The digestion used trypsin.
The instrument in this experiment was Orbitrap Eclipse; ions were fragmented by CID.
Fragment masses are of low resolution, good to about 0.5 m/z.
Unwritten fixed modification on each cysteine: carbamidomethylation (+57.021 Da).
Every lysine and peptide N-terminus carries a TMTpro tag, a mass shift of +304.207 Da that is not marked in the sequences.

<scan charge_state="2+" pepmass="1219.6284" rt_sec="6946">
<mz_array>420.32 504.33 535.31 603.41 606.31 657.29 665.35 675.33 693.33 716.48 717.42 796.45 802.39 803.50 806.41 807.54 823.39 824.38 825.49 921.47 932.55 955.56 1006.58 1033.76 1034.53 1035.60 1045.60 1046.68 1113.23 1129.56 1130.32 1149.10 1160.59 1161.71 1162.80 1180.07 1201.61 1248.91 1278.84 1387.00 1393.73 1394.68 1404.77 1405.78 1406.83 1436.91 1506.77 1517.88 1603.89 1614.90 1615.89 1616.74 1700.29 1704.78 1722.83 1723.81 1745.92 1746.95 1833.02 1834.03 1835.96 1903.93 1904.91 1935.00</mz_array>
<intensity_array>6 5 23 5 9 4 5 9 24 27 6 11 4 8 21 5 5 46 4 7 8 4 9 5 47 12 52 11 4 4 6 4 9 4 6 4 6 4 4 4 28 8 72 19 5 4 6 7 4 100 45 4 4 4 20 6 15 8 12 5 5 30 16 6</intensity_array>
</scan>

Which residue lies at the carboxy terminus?
R, arginine.

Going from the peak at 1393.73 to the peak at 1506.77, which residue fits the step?
The observed gap, 113.04, agrees with the residue mass of leucine or isoleucine (L/I), 113.08.

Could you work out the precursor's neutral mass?
Mass (neutral) 2437.242 Da, computed as (m/z − 1.00728) × 2.

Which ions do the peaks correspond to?
420.32: b1; 504.33: y4; 535.31: b2; 603.41: y5; 606.31: b3; 665.35: a4; 675.33: b4-H2O; 693.33: b4; 716.48: y6; 717.42: y6 13C; 796.45: a5; 806.41: b5-H2O; 807.54: b5-H2O 13C; 824.38: b5; 825.49: b5 13C; 921.47: b6; 932.55: y8; 1006.58: a7; 1034.53: b7; 1035.60: b7 13C; 1045.60: y9; 1046.68: y9 13C; 1160.59: y10; 1161.71: y10 13C; 1278.84: b9; 1393.73: b10; 1394.68: b10 13C; 1404.77: y12; 1405.78: y12 13C; 1506.77: b11; 1517.88: y13; 1614.90: y14; 1615.89: y14 13C; 1704.78: b13-H2O; 1722.83: b13; 1723.81: b13 13C; 1745.92: y15; 1746.95: y15 13C; 1833.02: y16; 1834.03: y16 13C; 1835.96: b14; 1903.93: y17; 1904.91: y17 13C; 1935.00: b15

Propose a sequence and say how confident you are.
DDASMPLPFDLTDIVSELR, probability 0.99

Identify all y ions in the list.
y4, y5, y6, y8, y9, y10, y12, y13, y14, y15, y16 and y17.